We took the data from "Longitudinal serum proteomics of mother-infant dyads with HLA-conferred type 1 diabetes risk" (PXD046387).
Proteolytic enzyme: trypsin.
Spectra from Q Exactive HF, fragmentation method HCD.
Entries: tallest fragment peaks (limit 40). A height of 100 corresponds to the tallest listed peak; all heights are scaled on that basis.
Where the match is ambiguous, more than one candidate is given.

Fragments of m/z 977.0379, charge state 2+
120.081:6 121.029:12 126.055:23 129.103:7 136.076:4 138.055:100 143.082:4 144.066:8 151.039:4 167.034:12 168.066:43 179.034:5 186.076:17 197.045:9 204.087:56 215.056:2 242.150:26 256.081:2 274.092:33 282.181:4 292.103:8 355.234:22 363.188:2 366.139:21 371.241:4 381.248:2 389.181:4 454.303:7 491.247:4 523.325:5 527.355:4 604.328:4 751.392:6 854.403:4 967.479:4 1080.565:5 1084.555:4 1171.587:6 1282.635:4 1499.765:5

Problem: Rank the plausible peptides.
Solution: [Carbamyl]-VVLVSLQSGYLFIQTDK (90%)

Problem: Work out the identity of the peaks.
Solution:
F immonium: 120.081
y1-H2O: 129.103
Y immonium: 136.076
b1: 143.082
b2: 242.150
b3: 355.234
y3: 363.188
b4: 454.303
y4: 491.247
b5-H2O: 523.325
y5: 604.328
y6: 751.392
y9: 1084.555
y10: 1171.587
y11-NH3: 1282.635
y13: 1499.765

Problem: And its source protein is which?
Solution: Complement C3 (C3, P01024), residues 120 to 136.

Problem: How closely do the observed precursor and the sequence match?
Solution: Expected m/z 977.0382; deviation -0.3 ppm.